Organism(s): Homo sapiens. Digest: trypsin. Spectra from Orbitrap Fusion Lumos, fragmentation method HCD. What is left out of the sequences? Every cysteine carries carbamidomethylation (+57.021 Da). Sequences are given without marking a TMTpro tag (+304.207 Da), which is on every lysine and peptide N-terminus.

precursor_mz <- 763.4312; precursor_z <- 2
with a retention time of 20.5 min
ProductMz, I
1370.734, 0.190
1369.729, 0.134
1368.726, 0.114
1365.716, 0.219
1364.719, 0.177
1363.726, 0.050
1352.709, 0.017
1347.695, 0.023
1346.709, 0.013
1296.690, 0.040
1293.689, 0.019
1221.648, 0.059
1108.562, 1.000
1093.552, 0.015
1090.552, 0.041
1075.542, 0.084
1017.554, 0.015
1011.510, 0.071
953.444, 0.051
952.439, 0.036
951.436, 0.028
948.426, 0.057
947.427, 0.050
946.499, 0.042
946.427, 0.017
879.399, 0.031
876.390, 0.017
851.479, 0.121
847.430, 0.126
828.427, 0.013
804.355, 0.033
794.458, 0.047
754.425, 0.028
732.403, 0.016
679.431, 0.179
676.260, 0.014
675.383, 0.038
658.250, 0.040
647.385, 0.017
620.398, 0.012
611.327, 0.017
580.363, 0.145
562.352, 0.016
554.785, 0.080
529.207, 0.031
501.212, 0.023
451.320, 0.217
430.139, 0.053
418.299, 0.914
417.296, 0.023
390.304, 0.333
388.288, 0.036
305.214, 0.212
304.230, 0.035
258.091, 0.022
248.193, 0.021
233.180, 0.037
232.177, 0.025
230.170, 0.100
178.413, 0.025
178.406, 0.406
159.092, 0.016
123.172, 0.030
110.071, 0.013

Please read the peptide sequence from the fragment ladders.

A neutral mass of 1524.848 Da follows from the precursor at m/z 763.4312 with charge 2+.

y series, read from the C-terminus, starting from water plus a proton (19.018):
y1 451.320: +432.302 = K(+304.21)
y2 580.363: +129.043 = E
y3 679.431: +99.068 = V
y4 794.458: +115.027 = D
y5 851.479: +57.021 = G
y6 1011.510: +160.031 = C(+57.02)
y7 1108.562: +97.052 = P
Gap between the last y ion and the whole peptide (MH+): 417.29 = L/I with the terminal +304.21

b ladder, starting at 1.007 for a proton, read from the N-terminus:
b1 418.299: +417.292 = L/I with the terminal +304.21
b3 675.383: +257.084 = a gap consistent with C(+57.02) + P, or E + Q
b4 732.403: +57.020 = G
b5 847.430: +115.027 = D
b6 946.499: +99.069 = V
b7 1075.542: +129.043 = E
Taking water and the last b ion from MH+ leaves 432.30 = K(+304.21)

The peptide matched here is LPCGDVEK; its mass is calculated as 1524.847 Da. Telling L from I takes more than these masses.

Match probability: 99%
Peak assignments:
mz,ion
258.091,int(PC)
305.214,intact tag
390.304,a1
418.299,b1
430.139,int(PCGD)
451.320,y1
529.207,int(PCGDV)
554.785,y7^2
562.352,y2-H2O
580.363,y2
647.385,a3
658.250,int(PCGDVE)
675.383,b3
679.431,y3
732.403,b4
754.425,parent-H2O^2
794.458,y4
847.430,b5
851.479,y5
946.499,b6
1011.510,y6
1075.542,b7
1090.552,y7-H2O
1108.562,y7